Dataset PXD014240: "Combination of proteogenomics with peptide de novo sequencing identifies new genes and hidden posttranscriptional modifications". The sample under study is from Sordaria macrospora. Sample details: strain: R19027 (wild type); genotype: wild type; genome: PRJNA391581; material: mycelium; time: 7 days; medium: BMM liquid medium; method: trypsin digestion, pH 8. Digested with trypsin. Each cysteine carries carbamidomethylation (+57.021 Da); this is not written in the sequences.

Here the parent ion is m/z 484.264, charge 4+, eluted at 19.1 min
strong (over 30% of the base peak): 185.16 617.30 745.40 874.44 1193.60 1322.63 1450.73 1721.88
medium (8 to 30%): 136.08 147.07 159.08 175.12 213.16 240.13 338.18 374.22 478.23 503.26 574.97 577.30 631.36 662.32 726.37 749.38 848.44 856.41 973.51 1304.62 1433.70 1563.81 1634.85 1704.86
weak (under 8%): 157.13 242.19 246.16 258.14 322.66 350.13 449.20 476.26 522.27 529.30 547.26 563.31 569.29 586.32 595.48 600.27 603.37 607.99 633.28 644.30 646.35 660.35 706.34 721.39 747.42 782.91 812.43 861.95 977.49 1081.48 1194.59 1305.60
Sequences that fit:
* LVSAIKEGYVEKNEQAR, 0.99
Mods: none
Elemental formula: C84H140N24O28
Explained intensity: 75%
Bonds covered: 14 of 16
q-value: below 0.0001
Species: Sordaria macrospora
Order not fixed by the main ion series: L1-V2, G8-Y9
Assigned peaks: y1 = 175.12, y2 = 246.16, y3 = 374.22, y4 = 503.26, y5 = 617.30, y6 = 745.40, y7 = 874.44, y8 = 973.51, y10 = 1193.60, y11 = 1322.63, y12 = 1450.73, y13 = 1563.81, y14 = 1634.85, y15 = 1721.88, b2 = 213.16, y5-NH3 = 600.27, y11-H2O = 1304.62, y11-NH3 = 1305.60, y12-NH3 = 1433.70, y15-NH3 = 1704.86, b11-H2O++ = 586.32, a2 = 185.16, internal SA = 159.08, internal KE-H2O = 240.13, internal IK = 242.19, internal KE = 258.14, internal EGY = 350.13, internal EGYV = 449.20, internal KEGY = 478.23, immonium Y = 136.08